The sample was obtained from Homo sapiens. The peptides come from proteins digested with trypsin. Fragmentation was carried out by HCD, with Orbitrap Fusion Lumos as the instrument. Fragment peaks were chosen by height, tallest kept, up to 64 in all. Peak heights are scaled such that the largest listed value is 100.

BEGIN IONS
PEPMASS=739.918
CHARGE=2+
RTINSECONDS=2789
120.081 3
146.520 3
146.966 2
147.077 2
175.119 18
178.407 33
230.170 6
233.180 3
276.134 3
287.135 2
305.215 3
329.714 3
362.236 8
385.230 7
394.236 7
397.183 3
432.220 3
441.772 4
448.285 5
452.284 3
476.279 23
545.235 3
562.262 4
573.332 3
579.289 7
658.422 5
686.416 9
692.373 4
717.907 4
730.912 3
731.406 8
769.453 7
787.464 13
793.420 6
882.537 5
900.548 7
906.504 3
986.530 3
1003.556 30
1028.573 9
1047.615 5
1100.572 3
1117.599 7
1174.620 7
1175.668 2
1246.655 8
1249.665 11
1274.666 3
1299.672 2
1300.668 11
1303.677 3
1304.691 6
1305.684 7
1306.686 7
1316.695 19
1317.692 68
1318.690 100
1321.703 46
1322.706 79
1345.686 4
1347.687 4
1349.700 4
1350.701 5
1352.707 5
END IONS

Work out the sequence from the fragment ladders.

Precursor (2+) at m/z 739.918: neutral mass 1477.821 Da.

For the y series, read from the C-terminus and start from water plus a proton (19.018):
y1 175.119: +156.101 = R
y3 432.220: +257.101 = a gap that may be A + W, or C(+57.02) + P, or E + Q (this step gives no order)
y4 579.289: +147.069 = F
y5 692.373: +113.084 = L/I
y6 793.420: +101.047 = T
y7 906.504: +113.084 = L/I
y8 1003.556: +97.052 = P
y9 1117.599: +114.043 = N
From the last y ion up to MH+: 361.23 = G with the terminal +304.21

Here is the b series, read from the N-terminus and starting from a proton (1.007):
b1 362.236: +361.229 = G with the terminal +304.21
b2 476.279: +114.043 = N
b3 573.332: +97.053 = P
b4 686.416: +113.084 = L/I
b5 787.464: +101.048 = T
b6 900.548: +113.084 = L/I
b7 1047.615: +147.067 = F
b8 1175.668: +128.053 = Q
Beyond the last b ion, up to the whole peptide (MH+, less water): 285.15 = a gap that may be E + R, or V + W (this step gives no order)

Given the precursor mass, the b ion at 1175.668 and the y ion at 175.119 break bonds that are 129.05 apart: E

The matching sequence is [TMTpro]-GNPITIFQER, which has a calculated mass of 1477.821 Da. Note that the steps do not separate L from I.

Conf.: confident, 99%
Ions assigned: immonium F = 120.08, y1 = 175.12, y2-NH3 = 287.14, intact tag = 305.22, b1 = 362.24, y3 = 432.22, a2 = 448.29, b2 = 476.28, y4-NH3 = 562.26, b3 = 573.33, y4 = 579.29, a4 = 658.42, b4 = 686.42, y5 = 692.37, prec-H2O(2+) = 730.91, prec-NH3(2+) = 731.41, b5-H2O = 769.45, b5 = 787.46, y6 = 793.42, b6-H2O = 882.54, b6 = 900.55, y7 = 906.50, y8-NH3 = 986.53, y8 = 1003.56, b7 = 1047.62, y9-NH3 = 1100.57, y9 = 1117.60, b8 = 1175.67